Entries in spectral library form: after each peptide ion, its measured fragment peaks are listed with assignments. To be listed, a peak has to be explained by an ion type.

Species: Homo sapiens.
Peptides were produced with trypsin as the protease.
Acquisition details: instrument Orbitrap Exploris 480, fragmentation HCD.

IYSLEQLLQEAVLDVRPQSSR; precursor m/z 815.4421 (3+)
[
(136.0758, 88) imm(Y)
(175.1192, 37) y1
(214.1552, 37) internal QL-CO
(242.1507, 36) internal QL
(249.1602, 70) a2
(277.1557, 35) b2
(346.1768, 30) b3-H2O
(364.1882, 26) b3
(415.2373, 38) y7++
(614.3430, 27) y11++
(734.3810, 22) b6
(742.8933, 44) y13++
(799.4373, 82) y14++
(829.4639, 53) y7
(855.9799, 60) y15++
(911.5037, 27) y16-NH3++
(920.0050, 59) y16++
(984.5275, 68) b17++
(1041.0774, 33) y18++
(1084.5983, 100) y19++
(1288.6597, 40) b11
(1387.7358, 26) b12
(1388.7415, 27) b12 iso1
]
Match confidence: 0.99

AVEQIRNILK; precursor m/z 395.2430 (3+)
[
(129.1022, 42) y1-H2O
(130.0862, 27) y1-NH3
(143.1178, 100) a2
(147.1127, 39) y1
(171.1127, 18) b2
(260.1970, 13) y2
(442.7870, 8) y7++
(498.3038, 11) y8-H2O++
(507.3081, 38) y8++
(556.8416, 10) y9++
(643.4255, 4) y5
(884.5641, 5) y7
]
Match confidence: 0.99

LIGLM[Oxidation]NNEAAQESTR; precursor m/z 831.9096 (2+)
[
(175.1196, 33) y1
(199.1810, 74) a2
(227.1767, 22) b2
(233.1319, 35) internal LM[Oxidation]-CO
(261.1293, 12) internal LM[Oxidation]
(284.1973, 56) b3
(363.1981, 44) y3
(492.2432, 39) y4
(620.2984, 40) y5
(691.3456, 76) y6
(710.3187, 18) y13-NH3++
(762.3763, 84) y7
(891.4199, 84) y8
(1005.4669, 36) y9
(1102.4744, 20) y10-NH3
(1119.5006, 100) y10
(1249.5210, 15) y11-NH3
(1266.5322, 53) y11
(1372.6522, 35) y13-CH4SO
(1436.6332, 43) y13
]
Match confidence: 0.99

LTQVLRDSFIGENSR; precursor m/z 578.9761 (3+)
[
(120.0807, 100) imm(F)
(175.1188, 40) y1
(187.1443, 35) a2
(197.1280, 15) b2-H2O
(215.1387, 20) b2
(562.2558, 87) y5
(647.3301, 29) y11++
(675.3396, 28) y6
(696.8644, 43) y12++
(760.8931, 100) y13++
(811.4145, 61) y14++
(1060.5834, 18) b9
]
Match confidence: 0.99